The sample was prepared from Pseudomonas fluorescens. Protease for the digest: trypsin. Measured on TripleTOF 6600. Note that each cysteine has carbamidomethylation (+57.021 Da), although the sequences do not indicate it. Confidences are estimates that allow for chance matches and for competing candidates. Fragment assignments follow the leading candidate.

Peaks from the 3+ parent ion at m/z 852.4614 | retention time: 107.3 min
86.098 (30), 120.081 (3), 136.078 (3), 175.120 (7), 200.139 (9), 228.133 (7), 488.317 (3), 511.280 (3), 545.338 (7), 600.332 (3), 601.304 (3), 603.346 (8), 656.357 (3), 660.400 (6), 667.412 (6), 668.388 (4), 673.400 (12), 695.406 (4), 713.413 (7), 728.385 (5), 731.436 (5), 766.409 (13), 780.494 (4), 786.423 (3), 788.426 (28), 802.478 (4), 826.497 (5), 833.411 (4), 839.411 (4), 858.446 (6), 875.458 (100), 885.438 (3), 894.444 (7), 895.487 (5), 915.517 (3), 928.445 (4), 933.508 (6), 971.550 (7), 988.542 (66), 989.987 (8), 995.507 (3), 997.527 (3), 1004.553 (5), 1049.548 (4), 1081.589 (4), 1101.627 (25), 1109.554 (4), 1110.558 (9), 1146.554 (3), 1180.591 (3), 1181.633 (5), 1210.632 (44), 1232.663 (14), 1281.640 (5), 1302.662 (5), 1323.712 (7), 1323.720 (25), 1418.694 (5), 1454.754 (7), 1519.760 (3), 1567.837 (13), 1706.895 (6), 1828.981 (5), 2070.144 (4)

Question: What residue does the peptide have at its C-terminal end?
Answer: That is arginine (R).

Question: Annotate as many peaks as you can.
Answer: 175.120 is y1, 488.317 is y4, 545.338 is y5, 673.400 is y6, 788.426 is y7, 875.458 is y8, 988.542 is y9, 1101.627 is y10, 1232.663 is y11, 667.412 is b7, 780.494 is b8, 1081.589 is b11, 1210.632 is b12, 1323.712 is b13, 1454.754 is b14, 1567.837 is b15, 1049.548 is y19-H2O++, 200.139 is int(VQ-CO), 228.133 is int(VQ), 86.098 is Imm-L/I

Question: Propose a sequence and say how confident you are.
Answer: LVGAVQVLDGEEIMLISDQGTLVR (99%)

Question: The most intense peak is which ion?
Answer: m/z: 875.458 | Ion: y8 | Description: the last 8 residues (SDQGTLVR), charge 1+

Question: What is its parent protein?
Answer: DNA gyrase subunit A (gyrA, Q3K8T9), residues 784 to 807.

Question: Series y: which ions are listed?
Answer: y1, y4, y5, y6, y7, y8, y9, y10 and y11.

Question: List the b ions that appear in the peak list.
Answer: b7, b8, b11, b12, b13, b14 and b15.